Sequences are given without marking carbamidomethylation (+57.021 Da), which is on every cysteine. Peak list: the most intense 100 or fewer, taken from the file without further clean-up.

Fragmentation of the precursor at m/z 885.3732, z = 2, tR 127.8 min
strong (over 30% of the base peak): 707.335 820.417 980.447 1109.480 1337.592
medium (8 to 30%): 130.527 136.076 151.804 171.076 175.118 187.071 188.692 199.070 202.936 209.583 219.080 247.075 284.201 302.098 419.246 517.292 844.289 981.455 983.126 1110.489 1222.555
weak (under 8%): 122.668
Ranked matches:
1) DMGEDLECLCQIMR: 99%
PTMs: only the fixed ones
Elemental formula: C69H116N20O26S4
Monoisotopic mass: 1768.7252 Da
Mass error: +3.7 ppm
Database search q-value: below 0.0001
Order not shown by the fragments: D1-M2, G3-E4, C10-Q11, I12-M13
Annotated peaks:
- y1, 175.118
- internal GE, 187.071
- a2, 219.080
- b2, 247.075
- internal GED, 302.098
- y3, 419.246
- y5, 707.335
- y6, 820.417
- y7, 980.447
- y7 13C, 981.455
- y8, 1109.480
- y8 13C, 1110.489
- y9, 1222.555
- y10, 1337.592

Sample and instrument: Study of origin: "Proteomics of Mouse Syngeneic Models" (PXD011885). The sample was sourced from Mus musculus. Experimental condition: strain: MC38; tumor type: colorectal cancer; extract: membrane-enriched fraction. Cleavage enzyme: trypsin. These are HCD spectra acquired on Q Exactive.